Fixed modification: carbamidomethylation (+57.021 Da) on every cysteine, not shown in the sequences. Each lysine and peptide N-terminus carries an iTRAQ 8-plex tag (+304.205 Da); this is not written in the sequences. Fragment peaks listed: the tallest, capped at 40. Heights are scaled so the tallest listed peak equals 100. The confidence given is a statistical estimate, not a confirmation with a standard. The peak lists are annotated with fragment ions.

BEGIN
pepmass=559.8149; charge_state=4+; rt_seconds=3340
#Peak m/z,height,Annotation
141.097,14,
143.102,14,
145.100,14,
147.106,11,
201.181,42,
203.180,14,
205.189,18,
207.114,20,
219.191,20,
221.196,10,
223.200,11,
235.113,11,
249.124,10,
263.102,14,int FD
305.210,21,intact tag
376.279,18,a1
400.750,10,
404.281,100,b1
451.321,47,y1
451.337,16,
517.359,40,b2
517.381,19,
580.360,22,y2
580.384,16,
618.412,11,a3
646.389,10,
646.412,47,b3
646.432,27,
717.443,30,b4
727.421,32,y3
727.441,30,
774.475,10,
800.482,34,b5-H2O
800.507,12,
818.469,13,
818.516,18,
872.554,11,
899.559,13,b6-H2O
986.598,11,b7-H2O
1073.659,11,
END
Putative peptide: VLEATVSSFDGVFEK (99%)
PTMs: only the fixed ones; Formula: C88[13C]14H162N22[15N]2O31; Bonds covered: 7 of 14; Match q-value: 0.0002; Protein: Thioredoxin-like protein Clot (Ahy_A07g036163, A0A444Y1T0)

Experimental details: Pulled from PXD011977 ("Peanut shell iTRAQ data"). The sample was taken from Arachis hypogaea. Sample conditions: run type: fraction series; material: shell; extract: high-pH reversed-phase peptide fraction; itraq channels: mixed treatment conditions. Digest: trypsin. The mass spectrometer was TripleTOF 5600.